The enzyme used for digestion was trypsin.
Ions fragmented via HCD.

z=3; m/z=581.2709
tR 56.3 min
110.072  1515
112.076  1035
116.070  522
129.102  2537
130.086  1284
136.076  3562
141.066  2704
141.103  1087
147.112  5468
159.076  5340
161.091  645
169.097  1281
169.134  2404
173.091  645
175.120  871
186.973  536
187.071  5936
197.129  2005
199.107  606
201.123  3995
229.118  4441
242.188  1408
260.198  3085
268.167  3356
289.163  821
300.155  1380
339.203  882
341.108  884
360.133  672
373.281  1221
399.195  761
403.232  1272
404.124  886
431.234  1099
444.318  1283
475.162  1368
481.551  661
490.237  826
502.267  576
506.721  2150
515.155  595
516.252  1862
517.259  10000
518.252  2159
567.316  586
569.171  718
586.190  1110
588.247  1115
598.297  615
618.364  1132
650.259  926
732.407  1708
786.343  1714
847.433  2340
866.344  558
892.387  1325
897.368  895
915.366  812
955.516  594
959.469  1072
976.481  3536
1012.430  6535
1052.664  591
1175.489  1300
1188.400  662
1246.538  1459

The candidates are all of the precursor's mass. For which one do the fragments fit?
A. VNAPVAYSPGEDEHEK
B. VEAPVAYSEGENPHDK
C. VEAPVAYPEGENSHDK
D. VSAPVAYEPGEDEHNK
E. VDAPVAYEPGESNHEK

Which one? C, VEAPVAYPEGENSHDK.

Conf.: very high
Ion assignments:
* 1012.43 = y9
* 147.11 = y1
* 229.12 = b2
* 201.12 = a2
* 136.08 = imm Y
* 268.17 = int(APV)
* 129.10 = y1-18
* 506.72 = y9(2+)
* 786.34 = y7
* 110.07 = imm H
* 1246.54 = y11
* 300.16 = b3
* 1175.49 = y10
* 130.09 = y1-17
* 588.25 = y10(2+)
* 897.37 = y8-18
* 339.20 = int(APVA)
* 915.37 = y8
* 399.20 = y3
* 567.32 = b6